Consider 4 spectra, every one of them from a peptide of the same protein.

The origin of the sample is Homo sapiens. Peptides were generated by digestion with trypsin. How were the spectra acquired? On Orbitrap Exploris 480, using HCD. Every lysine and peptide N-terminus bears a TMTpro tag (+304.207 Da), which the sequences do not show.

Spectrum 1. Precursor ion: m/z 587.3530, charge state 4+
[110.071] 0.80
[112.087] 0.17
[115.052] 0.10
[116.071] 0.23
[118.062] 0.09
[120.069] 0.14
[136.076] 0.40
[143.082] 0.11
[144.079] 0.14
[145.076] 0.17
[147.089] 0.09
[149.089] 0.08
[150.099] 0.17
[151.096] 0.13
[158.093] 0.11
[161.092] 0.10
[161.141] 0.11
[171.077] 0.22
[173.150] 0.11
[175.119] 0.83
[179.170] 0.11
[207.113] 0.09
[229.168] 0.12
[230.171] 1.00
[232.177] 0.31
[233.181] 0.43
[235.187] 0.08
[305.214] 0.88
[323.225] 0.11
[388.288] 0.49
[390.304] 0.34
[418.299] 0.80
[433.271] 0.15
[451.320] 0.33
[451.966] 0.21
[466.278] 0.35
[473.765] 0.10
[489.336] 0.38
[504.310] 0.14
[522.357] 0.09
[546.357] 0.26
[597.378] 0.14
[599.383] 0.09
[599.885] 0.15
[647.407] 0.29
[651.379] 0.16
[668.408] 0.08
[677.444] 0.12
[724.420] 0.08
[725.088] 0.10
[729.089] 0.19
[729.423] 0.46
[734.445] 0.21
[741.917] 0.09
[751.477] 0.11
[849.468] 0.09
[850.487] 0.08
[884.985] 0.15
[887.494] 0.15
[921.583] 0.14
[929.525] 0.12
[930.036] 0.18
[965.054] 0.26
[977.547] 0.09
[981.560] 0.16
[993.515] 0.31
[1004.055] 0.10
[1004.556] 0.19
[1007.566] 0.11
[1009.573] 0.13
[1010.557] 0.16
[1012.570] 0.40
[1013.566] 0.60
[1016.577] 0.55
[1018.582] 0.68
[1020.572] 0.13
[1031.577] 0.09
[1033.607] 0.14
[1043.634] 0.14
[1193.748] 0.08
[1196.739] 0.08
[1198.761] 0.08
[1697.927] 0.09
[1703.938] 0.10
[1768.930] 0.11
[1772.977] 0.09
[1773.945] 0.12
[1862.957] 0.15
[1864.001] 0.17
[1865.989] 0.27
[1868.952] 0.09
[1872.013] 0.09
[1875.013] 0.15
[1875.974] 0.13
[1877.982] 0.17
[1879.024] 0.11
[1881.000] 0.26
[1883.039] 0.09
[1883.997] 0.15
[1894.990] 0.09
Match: LAGTSGSDKGLSGKR (prob. 99%)
Matched peaks:
  112.087 R-NH3 immonium
  158.093 y1-NH3
  175.119 y1
  305.214 intact tag
  390.304 a1
  418.299 b1
  451.966 y7+++
  489.336 b2
  546.357 b3
  647.407 b4
  677.444 y7++
  734.445 b5
  741.917 b10++
  751.477 y4
  850.487 y11++
  921.583 y6
  929.525 y13++
  965.054 y14++
  993.515 b8

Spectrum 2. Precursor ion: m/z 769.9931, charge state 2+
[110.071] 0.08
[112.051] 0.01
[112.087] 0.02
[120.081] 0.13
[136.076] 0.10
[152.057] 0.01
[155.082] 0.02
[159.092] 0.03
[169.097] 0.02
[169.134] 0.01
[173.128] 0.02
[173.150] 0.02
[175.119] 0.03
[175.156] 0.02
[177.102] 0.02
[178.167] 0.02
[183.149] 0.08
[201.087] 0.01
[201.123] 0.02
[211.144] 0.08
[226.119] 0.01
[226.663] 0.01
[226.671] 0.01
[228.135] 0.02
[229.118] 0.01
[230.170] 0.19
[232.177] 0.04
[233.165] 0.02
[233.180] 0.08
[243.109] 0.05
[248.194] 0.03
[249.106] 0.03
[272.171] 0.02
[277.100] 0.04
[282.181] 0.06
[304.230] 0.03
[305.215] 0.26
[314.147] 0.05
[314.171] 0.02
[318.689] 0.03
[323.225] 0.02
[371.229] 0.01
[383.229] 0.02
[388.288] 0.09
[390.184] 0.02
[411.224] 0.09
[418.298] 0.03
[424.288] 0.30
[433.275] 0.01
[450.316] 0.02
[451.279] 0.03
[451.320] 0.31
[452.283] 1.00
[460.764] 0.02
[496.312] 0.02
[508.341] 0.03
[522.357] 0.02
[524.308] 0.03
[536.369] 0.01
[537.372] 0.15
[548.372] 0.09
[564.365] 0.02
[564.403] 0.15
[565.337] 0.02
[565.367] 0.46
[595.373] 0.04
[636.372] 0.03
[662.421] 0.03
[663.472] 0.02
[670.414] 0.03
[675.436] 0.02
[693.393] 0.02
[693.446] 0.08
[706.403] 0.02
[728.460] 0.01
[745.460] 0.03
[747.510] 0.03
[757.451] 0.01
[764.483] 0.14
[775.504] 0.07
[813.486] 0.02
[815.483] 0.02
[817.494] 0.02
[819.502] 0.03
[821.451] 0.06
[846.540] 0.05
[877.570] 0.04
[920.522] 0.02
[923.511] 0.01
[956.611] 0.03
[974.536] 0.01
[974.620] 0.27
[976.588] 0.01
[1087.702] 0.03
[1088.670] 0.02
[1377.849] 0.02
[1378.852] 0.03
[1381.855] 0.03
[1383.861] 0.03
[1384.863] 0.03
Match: FIPLAELK (prob. 99%)
Matched peaks:
  120.081 F immonium
  183.149 IP-CO internal
  201.087 AE internal
  211.144 IP internal
  282.181 PLA internal
  305.215 intact tag
  314.171 LAE internal
  411.224 PLAE internal
  424.288 a1
  451.320 y1
  452.283 b1
  524.308 PLAEL internal
  537.372 a2
  564.403 y2
  565.367 b2
  662.421 b3
  675.436 y3-H2O
  693.446 y3
  747.510 a4
  764.483 y4
  775.504 b4
  846.540 b5
  877.570 y5
  956.611 y6-H2O
  974.620 y6
  1087.702 y7
  1088.670 b7

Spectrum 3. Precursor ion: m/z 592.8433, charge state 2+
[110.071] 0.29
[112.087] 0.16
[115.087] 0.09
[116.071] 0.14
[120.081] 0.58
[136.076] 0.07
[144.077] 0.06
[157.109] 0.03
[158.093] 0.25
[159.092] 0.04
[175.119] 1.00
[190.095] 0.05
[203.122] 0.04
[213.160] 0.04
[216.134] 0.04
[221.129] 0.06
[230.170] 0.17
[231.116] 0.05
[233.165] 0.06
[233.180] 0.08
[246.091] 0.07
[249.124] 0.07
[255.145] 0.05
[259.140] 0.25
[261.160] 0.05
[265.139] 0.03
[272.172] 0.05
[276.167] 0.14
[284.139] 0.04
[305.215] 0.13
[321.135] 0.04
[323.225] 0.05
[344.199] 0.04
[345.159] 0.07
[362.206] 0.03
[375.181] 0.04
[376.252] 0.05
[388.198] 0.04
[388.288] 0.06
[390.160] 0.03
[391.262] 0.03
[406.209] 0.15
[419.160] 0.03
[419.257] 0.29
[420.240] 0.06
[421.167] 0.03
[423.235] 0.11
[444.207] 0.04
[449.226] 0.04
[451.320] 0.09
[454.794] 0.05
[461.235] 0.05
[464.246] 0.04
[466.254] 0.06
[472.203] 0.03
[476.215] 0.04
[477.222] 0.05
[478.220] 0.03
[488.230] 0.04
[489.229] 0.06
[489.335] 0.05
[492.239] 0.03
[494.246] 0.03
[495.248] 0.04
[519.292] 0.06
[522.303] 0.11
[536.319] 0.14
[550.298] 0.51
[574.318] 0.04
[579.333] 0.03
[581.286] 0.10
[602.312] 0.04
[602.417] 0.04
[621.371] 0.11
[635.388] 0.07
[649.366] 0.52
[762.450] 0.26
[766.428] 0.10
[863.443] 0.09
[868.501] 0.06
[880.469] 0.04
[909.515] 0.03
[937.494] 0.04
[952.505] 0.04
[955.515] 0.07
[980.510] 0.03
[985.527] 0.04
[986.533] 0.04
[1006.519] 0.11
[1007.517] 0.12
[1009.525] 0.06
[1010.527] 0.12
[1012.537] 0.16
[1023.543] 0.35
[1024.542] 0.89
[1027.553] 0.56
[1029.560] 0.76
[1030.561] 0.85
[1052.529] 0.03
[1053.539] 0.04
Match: NMVLFTR (prob. 99%)
Matched peaks:
  112.087 R-NH3 immonium
  120.081 F immonium
  157.109 y1-H2O
  158.093 y1-NH3
  175.119 y1
  259.140 y2-NH3
  276.167 y2
  305.215 intact tag
  344.199 MVL internal
  362.206 LFT internal
  391.262 a1
  406.209 y3-NH3
  419.257 b1
  423.235 y3
  519.292 y4-NH3
  522.303 a2
  536.319 y4
  550.298 b2
  621.371 a3
  635.388 y5
  649.366 b3
  762.450 b4
  766.428 y6
  909.515 b5

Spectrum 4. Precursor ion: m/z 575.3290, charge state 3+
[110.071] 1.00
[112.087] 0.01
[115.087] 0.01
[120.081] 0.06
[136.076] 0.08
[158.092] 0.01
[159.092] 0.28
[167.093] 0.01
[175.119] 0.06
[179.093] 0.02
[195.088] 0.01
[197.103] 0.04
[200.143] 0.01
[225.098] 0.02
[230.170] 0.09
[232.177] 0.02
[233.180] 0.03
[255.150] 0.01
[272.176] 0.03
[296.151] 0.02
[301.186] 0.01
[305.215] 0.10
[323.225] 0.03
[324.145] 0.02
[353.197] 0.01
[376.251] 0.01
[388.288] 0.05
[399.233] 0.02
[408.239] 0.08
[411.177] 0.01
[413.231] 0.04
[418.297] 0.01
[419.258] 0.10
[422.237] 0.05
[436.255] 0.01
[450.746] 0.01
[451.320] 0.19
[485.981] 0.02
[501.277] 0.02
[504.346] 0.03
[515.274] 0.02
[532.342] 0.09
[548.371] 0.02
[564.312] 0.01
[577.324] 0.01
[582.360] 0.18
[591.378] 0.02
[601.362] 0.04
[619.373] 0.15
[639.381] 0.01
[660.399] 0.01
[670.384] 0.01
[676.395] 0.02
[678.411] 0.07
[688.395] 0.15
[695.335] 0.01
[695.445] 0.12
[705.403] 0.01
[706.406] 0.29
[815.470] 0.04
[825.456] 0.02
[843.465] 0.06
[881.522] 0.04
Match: NLSSHWLMK (prob. 99%)
Matched peaks:
  110.071 H immonium
  159.092 W immonium
  197.103 SH-CO internal
  225.098 SH internal
  296.151 HW-CO internal
  305.215 intact tag
  324.145 HW internal
  411.177 SHW internal
  413.231 b5-H2O++
  419.258 b1
  422.237 b5++
  451.320 y1
  501.277 y5-NH3++
  504.346 a2
  515.274 b6++
  532.342 b2
  582.360 y2
  591.378 a3
  601.362 b3-H2O
  619.373 b3
  678.411 a4
  688.395 b4-H2O
  695.445 y3
  706.406 b4
  815.470 a5
  825.456 b5-H2O
  843.465 b5
  881.522 y4

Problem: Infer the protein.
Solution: Thymocyte nuclear protein 1 (THYN1, Q9P016).

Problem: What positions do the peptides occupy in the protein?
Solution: LAGTSGSDKGLSGKR (8-22), NLSSHWLMK (52-60), FIPLAELK (172-179), NMVLFTR (194-200).

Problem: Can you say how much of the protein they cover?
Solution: In residues: 39 of 225, or 17%.